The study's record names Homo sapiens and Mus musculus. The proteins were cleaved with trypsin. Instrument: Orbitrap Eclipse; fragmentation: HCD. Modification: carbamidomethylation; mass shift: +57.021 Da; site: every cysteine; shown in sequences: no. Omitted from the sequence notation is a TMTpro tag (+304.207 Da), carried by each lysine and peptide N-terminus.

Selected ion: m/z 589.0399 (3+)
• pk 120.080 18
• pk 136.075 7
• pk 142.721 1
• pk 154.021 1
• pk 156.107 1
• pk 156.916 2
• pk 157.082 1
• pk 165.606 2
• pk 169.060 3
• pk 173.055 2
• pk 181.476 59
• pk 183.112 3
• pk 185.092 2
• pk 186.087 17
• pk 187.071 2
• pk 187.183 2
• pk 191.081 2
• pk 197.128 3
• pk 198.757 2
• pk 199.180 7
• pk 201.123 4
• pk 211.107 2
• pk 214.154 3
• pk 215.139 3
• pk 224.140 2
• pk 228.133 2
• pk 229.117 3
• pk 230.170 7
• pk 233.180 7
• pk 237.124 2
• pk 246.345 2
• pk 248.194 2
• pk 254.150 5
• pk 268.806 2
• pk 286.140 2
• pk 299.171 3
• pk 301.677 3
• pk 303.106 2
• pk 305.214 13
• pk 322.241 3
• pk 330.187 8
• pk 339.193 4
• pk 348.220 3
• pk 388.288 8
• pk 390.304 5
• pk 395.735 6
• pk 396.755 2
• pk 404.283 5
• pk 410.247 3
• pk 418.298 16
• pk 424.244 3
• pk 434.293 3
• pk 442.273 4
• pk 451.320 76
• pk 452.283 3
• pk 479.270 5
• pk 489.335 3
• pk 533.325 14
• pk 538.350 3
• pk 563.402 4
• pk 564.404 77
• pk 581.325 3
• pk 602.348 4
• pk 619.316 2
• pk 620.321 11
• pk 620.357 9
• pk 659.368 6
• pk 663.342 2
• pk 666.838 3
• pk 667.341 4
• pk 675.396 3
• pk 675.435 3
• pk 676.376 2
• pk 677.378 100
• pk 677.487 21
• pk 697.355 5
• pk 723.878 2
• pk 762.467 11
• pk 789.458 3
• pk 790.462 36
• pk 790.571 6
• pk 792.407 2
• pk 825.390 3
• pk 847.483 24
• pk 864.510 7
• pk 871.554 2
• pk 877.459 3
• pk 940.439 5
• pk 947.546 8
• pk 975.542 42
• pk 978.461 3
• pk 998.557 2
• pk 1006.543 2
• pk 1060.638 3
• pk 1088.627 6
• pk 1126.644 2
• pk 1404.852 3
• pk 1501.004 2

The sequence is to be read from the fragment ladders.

Precursor m/z = 589.0399, charge = 3+, neutral mass = 1764.098 Da.

The y ions, taken from the C-terminus, build up from water plus a proton (19.018):
y1 451.320: +432.302 = K(+304.21)
y2 564.404: +113.084 = L/I
y3 677.487: +113.083 = L/I
y4 790.571: +113.084 = L/I
Whole peptide (MH+) minus the last y ion: 974.53 = a gap, left open

From the N-terminus, the b series, with one proton (1.007) as its origin:
b1 418.298: +417.291 = L/I with the terminal +304.21
b2 533.325: +115.027 = possibly D
b3 620.357: +87.032 = S
b4 677.378: +57.021 = G
b5 790.462: +113.084 = L/I
b6 847.483: +57.021 = G
b7 975.542: +128.059 = Q
b8 1088.627: +113.085 = L/I
End of the b ladder to MH+ - H2O: 658.47 = a gap, left open

Partial sequence: L<gap 115.027>SGLGQLLLK. I and L are not distinguished.

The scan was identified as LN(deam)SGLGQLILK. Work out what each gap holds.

115.027 = N(deam) (calculated 115.027)
Calculated mass 1764.101 Da; observed 1764.098 Da.

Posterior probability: 0.99
Labelled peaks: 186.09 is internal GQ, 228.13 is internal GLG, 299.17 is internal LGQ, 305.21 is whole tag, 390.30 is a1, 418.30 is b1, 434.29 is y1-NH3, 451.32 is y1, 533.33 is b2, 564.40 is y2, 602.35 is b3-H2O, 620.36 is b3, 659.37 is b4-H2O, 677.38 is b4, 677.49 is y3, 762.47 is a5, 790.46 is b5, 790.57 is y4, 847.48 is b6, 947.55 is a7, 975.54 is b7, 1060.64 is a8, 1088.63 is b8